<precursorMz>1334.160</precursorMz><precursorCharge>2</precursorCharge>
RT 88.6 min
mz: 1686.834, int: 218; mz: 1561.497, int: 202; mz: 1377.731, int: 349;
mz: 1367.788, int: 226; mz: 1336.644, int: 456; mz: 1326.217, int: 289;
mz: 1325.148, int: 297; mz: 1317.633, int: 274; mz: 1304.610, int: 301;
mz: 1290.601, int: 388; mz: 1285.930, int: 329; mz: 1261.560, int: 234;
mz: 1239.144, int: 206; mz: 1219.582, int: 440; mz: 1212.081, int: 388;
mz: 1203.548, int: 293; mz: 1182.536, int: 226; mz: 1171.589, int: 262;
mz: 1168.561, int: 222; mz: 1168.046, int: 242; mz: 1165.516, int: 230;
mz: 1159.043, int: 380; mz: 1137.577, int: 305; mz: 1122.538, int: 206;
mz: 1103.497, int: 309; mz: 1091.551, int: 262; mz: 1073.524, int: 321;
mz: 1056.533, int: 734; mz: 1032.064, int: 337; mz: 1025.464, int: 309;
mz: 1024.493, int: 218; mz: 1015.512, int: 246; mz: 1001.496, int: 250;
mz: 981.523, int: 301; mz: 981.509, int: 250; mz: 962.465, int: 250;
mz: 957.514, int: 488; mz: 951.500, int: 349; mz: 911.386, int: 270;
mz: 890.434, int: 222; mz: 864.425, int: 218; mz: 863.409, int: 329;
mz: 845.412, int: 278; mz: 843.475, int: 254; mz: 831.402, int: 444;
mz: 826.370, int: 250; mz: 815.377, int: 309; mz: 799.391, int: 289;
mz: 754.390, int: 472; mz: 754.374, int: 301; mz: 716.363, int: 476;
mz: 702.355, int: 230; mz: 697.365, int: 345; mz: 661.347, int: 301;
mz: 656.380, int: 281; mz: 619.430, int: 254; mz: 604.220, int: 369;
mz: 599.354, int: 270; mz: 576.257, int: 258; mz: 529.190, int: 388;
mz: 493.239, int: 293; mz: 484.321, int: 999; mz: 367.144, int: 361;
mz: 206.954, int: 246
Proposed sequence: SIELDGTFVGAEAPGELGGLGPGPAEAR
Probability correct: 90%
Modifications: none; Elemental formula: C116H183N31O41; Backbone bonds with an ion: 7 of 27; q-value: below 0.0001; Measured neutral mass: 2666.305 Da
Peaks accounted for:
697.365: y7
754.390: y8
981.509: y11
1377.731: y15
863.409: b8
962.465: b9
1219.582: b12
1290.601: b13
1686.834: b17
716.363: y16-NH3(2+)
845.412: b8-H2O
1001.496: b10-H2O
1325.148: prec-H2O(2+)

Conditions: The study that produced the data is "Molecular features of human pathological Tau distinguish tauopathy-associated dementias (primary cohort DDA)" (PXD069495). Sample origin: Homo sapiens. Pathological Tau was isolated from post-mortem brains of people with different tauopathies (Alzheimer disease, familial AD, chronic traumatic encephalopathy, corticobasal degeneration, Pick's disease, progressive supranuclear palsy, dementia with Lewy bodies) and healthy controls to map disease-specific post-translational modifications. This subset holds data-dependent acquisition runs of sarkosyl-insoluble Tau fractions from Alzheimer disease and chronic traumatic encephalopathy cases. Recorded for this sample: material: cerebral cortex; clinical group: Alzheimer disease; extract: sarkosyl-insoluble fraction. Digest: trypsin. The measurements were made on timsTOF Pro.